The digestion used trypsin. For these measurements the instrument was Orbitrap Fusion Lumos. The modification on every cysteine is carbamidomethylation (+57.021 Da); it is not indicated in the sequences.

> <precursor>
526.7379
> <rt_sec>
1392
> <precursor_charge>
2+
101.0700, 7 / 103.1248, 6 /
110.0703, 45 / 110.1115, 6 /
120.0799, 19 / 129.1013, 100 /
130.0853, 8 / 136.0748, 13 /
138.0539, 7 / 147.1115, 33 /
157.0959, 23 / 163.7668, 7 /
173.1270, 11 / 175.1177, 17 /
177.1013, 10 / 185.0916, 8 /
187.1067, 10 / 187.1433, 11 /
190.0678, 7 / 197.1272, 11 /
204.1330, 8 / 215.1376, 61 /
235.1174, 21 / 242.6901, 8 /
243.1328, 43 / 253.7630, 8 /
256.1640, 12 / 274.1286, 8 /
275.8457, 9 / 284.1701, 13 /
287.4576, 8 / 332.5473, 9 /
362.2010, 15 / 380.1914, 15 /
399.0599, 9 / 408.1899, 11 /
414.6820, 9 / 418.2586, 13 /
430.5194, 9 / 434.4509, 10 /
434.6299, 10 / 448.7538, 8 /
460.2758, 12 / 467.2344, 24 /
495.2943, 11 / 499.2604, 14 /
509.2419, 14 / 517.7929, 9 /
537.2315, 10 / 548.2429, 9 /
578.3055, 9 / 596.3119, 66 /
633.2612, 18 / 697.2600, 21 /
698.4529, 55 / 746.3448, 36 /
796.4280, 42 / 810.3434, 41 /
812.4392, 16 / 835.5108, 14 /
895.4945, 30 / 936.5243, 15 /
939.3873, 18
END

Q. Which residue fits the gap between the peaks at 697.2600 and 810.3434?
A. It works out to 113.0834, which fits leucine or isoleucine (L/I) (residue mass 113.0841).

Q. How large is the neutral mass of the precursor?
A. Computed: 1051.461 Da. Method: (m/z − 1.00728) × 2.

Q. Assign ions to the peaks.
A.
* 147.1115 = y1 +K
* 408.1899 = y3 +NM[Oxidation]
* 537.2315 = y4 +E
* 697.2600 = y5 +C
* 810.3434 = y6 +L
* 939.3873 = y7 +E
* 243.1328 = b2 +IE
* 129.1013 = y1-H2O
* 130.0853 = y1-NH3
* 633.2612 = y5-CH4SO
* 746.3448 = y6-CH4SO
* 215.1376 = a2

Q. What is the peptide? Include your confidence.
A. IELCENM[Oxidation]K
Confidence in the match: confident

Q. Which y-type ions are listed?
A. y1, y3, y4, y5, y6 and y7.